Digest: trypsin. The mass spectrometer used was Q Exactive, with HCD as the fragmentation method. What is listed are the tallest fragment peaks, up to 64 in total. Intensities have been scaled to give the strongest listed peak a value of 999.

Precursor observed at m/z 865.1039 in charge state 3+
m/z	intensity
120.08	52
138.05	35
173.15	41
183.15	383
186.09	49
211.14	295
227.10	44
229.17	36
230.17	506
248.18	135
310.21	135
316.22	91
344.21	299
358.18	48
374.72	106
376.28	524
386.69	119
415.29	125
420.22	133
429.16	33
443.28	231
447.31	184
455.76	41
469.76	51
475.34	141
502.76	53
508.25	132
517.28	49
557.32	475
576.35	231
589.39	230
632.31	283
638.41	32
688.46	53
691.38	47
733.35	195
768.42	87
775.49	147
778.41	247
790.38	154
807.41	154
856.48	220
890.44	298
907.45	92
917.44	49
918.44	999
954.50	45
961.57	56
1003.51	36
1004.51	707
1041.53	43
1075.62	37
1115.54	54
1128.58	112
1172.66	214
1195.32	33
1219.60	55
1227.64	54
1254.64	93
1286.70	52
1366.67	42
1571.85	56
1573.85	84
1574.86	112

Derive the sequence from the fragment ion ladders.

From precursor m/z 865.1039 and charge 3+, the neutral mass comes to 2592.290 Da.

y series (read from the C-terminus; start 19.018, water plus a proton):
y1 376.28: +357.26 = K(+229.16)
y2 447.31: +71.03 = A
y3 576.35: +129.04 = E
y4 691.38: +115.03 = D
y5 778.41: +87.03 = S
y6 907.45: +129.04 = E
y7 1004.51: +97.06 = P
y9 1219.60: +215.09 = a gap, perhaps N + T, or Q + S
y10 1366.67: +147.07 = F
Remainder from the last y ion to MH+: 1226.63 = an open gap

b ions read from the N-terminal end; the starting point is a proton (1.007):
b(n) 517.28: +516.27 = a gap, perhaps T + W, after taking off the terminal +229.16
b(n) 632.31: +115.03 = D
b(n) 733.35: +101.04 = T
b(n) 790.38: +57.03 = G
b(n) 918.44: +128.06 = Q
b(n) 1128.58: +210.14 = a gap, perhaps L/I + P
b(n) 1227.64: +99.06 = V

What the steps support is <516.27>DTGQ<210.14>VF<215.09>PESDEAK(tmt); they leave the rest open.

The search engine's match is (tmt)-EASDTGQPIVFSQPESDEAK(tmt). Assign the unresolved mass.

(tmt)-EAS accounts for the 516.27 gap (calc. 516.275).
PI accounts for the 210.14 gap (calc. 210.137).
SQ accounts for the 215.09 gap (calc. 215.091).
Its calculated mass is 2592.296 Da, and the precursor gives 2592.290.

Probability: 0.99
Interpreted peaks: 120.08: immonium F; 183.15: int PI-28; 186.09: int GQ; 211.14: int PI; 227.10: int PE; 230.17: whole tag; 310.21: int PIV; 376.28: y1; 429.16: int PESD; 447.31: y2; 502.76: y7^2; 517.28: b3; 576.35: y3; 632.31: b4; 691.38: y4; 733.35: b5; 778.41: y5; 790.38: b6; 890.44: a7; 907.45: y6; 918.44: b7; 1004.51: y7; 1115.54: y8-17; 1128.58: b9; 1219.60: y9; 1227.64: b10; 1366.67: y10